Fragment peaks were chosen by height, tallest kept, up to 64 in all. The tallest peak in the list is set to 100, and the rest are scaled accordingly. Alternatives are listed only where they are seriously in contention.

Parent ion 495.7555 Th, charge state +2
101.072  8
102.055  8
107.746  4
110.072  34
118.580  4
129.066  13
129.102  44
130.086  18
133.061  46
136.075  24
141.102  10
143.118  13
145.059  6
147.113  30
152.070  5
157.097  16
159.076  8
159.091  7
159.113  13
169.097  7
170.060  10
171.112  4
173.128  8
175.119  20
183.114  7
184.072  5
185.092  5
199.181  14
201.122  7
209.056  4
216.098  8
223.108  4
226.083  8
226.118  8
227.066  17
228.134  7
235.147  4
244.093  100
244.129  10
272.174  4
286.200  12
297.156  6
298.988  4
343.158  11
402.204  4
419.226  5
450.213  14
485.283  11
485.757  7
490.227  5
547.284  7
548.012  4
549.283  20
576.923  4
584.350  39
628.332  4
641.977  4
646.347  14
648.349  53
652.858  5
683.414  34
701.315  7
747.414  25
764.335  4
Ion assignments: 175.12: y1 +R, 450.21: y3 +M[+15.9949]Q, 549.28: y4 +V, 648.35: y5 +V, 747.41: y6 +V, 244.09: b2 +DQ, 343.16: b3 +V, 485.28: y4-CH4SO, 584.35: y5-CH4SO, 226.08: b2-H2O, 227.07: b2-NH3, 216.10: a2, 101.07: immonium Q
Peptide: DQVVVM[+15.9949]QR
Certainty: very high
Modifications: oxidation on M6; Calculated monoisotopic mass: 989.4964 Da; Precursor mass error: +0.0 ppm; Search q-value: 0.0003; Protein's organism: Danio rerio; Residues whose order the peaks leave open: D1-Q2, M6-Q7

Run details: The material is from Danio rerio. Sample details: material: larval heads. The protease here was trypsin. The instrument in this experiment was Q Exactive. Where isotope peaks gave a fragment's charge, it was converted to its singly charged m/z.